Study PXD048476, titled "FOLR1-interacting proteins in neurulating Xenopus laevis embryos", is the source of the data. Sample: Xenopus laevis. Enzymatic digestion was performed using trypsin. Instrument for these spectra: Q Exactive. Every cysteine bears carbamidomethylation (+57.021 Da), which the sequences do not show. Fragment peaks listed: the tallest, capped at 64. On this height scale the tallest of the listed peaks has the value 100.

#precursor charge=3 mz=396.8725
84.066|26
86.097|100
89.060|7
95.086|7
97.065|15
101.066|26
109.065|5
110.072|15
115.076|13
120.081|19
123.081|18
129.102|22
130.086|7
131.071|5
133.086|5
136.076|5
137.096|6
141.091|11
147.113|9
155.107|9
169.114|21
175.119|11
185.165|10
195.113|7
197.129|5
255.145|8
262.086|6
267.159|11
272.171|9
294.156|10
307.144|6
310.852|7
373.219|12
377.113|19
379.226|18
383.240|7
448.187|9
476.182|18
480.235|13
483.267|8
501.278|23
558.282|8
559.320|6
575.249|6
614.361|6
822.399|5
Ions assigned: {"86.097": "imm(L/I)", "175.119": "y1", "255.145": "y2-NH3", "262.086": "b2", "272.171": "y2", "373.219": "y3", "377.113": "b3", "448.187": "a4", "476.182": "b4", "483.267": "y4-H2O", "501.278": "y4", "575.249": "b5", "614.361": "y5"}
Peptide call: TCDVVIQTPR 0.99
Modified residues: only the fixed ones | Precursor mass error: -1.0 ppm | Share of listed intensity explained: 39% | Cleavages seen: 8 of 9 | Stretches of unproven order: T1-C2